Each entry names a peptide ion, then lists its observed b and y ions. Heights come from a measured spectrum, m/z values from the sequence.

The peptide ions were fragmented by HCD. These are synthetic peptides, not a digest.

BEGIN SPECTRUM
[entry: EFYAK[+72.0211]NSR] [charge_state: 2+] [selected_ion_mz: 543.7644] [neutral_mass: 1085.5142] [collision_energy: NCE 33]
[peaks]
175.1190 | 100 (y1);
262.1510 | 9 (y2);
277.1183 | 10 (b2);
376.1939 | 28 (y3);
405.7089 | 6 (y6 2+);
576.3100 | 47 (y4);
647.3471 | 65 (y5);
810.4105 | 61 (y6)
END SPECTRUM

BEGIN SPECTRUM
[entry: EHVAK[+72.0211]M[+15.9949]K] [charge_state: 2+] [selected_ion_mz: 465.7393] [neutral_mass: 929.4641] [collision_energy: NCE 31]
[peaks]
147.1128 | 16 (y1);
267.1088 | 100 (b2);
294.1482 | 26 (y2);
319.1689 | 3 (b5 2+);
332.6885 | 1 (y5 2+);
366.1772 | 34 (b3);
401.2180 | 46 (y6 2+);
437.2143 | 8 (b4);
494.2643 | 20 (y3);
565.3014 | 71 (y4);
637.3304 | 8 (b5);
664.3698 | 74 (y5);
784.3658 | 3 (b6);
801.4287 | 2 (y6)
END SPECTRUM

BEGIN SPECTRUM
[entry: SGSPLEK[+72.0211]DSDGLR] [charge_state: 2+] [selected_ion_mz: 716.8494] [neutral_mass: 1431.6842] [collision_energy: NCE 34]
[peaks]
145.0608 | 12 (b2);
175.1190 | 31 (y1);
232.0928 | 10 (b3);
288.2030 | 16 (y2);
329.1456 | 4 (b4);
345.2245 | 43 (y3);
442.2296 | 7 (b5);
460.2514 | 6 (y4);
496.2382 | 2 (y8 2+);
547.2834 | 30 (y5);
552.7802 | 5 (y9 2+);
601.3066 | 72 (y10 2+);
629.7935 | 8 (b12 2+);
644.8226 | 6 (y11 2+);
662.3104 | 43 (y6);
862.4265 | 73 (y7);
973.4473 | 16 (b9);
991.4691 | 100 (y8);
1104.5531 | 48 (y9);
1201.6060 | 36 (y10)
END SPECTRUM

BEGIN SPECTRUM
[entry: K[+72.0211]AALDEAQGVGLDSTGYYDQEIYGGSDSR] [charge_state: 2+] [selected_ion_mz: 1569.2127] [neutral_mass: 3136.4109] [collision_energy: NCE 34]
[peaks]
175.1190 | 15 (y1);
262.1510 | 95 (y2);
272.1605 | 38 (b2);
343.1976 | 100 (b3);
377.1779 | 7 (y3);
456.2816 | 12 (b4);
464.2100 | 7 (y4);
521.2314 | 14 (y5);
571.3086 | 7 (b5);
578.2529 | 56 (y6);
700.3512 | 8 (b6);
741.3162 | 64 (y7);
771.3883 | 7 (b7);
854.4003 | 27 (y8);
899.4469 | 5 (b8);
983.4429 | 19 (y9);
1111.5015 | 51 (y10);
1226.5284 | 14 (y11);
1389.5917 | 18 (y12);
1552.6550 | 8 (y13);
1609.6765 | 14 (y14);
1710.7242 | 5 (y15);
1797.7562 | 13 (y16)
END SPECTRUM

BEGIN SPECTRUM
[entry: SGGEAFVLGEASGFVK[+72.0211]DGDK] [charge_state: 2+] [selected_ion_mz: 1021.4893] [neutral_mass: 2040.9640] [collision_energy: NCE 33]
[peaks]
145.0608 | 4 (b2);
147.1128 | 7 (y1);
202.0822 | 19 (b3);
319.1612 | 17 (y3);
331.1248 | 17 (b4);
402.1619 | 32 (b5);
434.1881 | 23 (y4);
549.2303 | 31 (b6);
634.3043 | 55 (y5);
648.2988 | 26 (b7);
733.3727 | 31 (y6);
761.3828 | 11 (b8);
880.4411 | 11 (y7);
937.4625 | 28 (y8);
1024.4945 | 31 (y9);
1095.5317 | 37 (y10);
1224.5742 | 19 (y11);
1281.5957 | 100 (y12);
1394.6798 | 68 (y13);
1493.7482 | 26 (y14);
1640.8167 | 7 (y15)
END SPECTRUM

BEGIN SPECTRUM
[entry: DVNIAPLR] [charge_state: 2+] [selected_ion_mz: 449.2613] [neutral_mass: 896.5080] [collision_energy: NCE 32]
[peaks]
175.1190 | 22 (y1);
215.1026 | 43 (b2);
228.6501 | 1 (y4 2+);
285.1921 | 1 (y5 2+);
288.2030 | 2 (y2);
329.1456 | 39 (b3);
342.2136 | 2 (y6 2+);
385.2558 | 42 (y3);
391.7478 | 1 (y7 2+);
442.2296 | 4 (b4);
456.2929 | 100 (y4);
513.2667 | 1 (b5);
569.3770 | 30 (y5);
683.4199 | 85 (y6);
723.4036 | 1 (b7);
782.4883 | 1 (y7)
END SPECTRUM

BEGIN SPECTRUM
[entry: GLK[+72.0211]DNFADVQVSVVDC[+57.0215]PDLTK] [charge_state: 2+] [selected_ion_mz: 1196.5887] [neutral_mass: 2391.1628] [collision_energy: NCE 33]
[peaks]
147.1128 | 11 (y1);
171.1128 | 5 (b2);
248.1605 | 12 (y2);
361.2445 | 16 (y3);
371.2289 | 35 (b3);
486.2558 | 15 (b4);
573.3243 | 100 (y5);
600.2988 | 10 (b5);
747.3672 | 19 (b6);
933.4312 | 14 (b8);
1032.4996 | 9 (b9)
END SPECTRUM

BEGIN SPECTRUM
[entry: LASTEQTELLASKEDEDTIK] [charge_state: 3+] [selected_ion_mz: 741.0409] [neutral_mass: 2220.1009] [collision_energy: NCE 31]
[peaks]
147.1128 | 49 (y1);
185.1284 | 100 (b2);
260.1969 | 21 (y2);
272.1605 | 13 (b3);
361.2445 | 18 (y3);
373.2082 | 4 (b4);
476.2715 | 8 (y4);
489.2429 | 3 (y8 2+);
532.7590 | 9 (y9 2+);
568.2775 | 17 (y10 2+);
605.3141 | 17 (y5);
624.8195 | 3 (y11 2+);
630.3093 | 10 (b6);
681.3616 | 4 (y12 2+);
720.3410 | 40 (y6);
745.8829 | 10 (y13 2+);
751.3909 | 1 (b14 2+);
796.4067 | 24 (y14 2+);
849.3836 | 12 (y7);
860.4360 | 43 (y15 2+);
873.4256 | 1 (b16 2+);
924.9573 | 46 (y16 2+);
973.4836 | 5 (b9);
975.4811 | 28 (y17 2+);
977.4786 | 14 (y8);
981.4630 | 3 (b18 2+);
1018.9971 | 61 (y18 2+);
1038.0050 | 3 (b19 2+);
1054.5157 | 36 (y19 2+);
1064.5106 | 28 (y9);
1135.5477 | 47 (y10);
1248.6318 | 12 (y11);
1361.7158 | 5 (y12);
1490.7584 | 3 (y13);
1591.8062 | 11 (y14);
1719.8647 | 2 (y15)
END SPECTRUM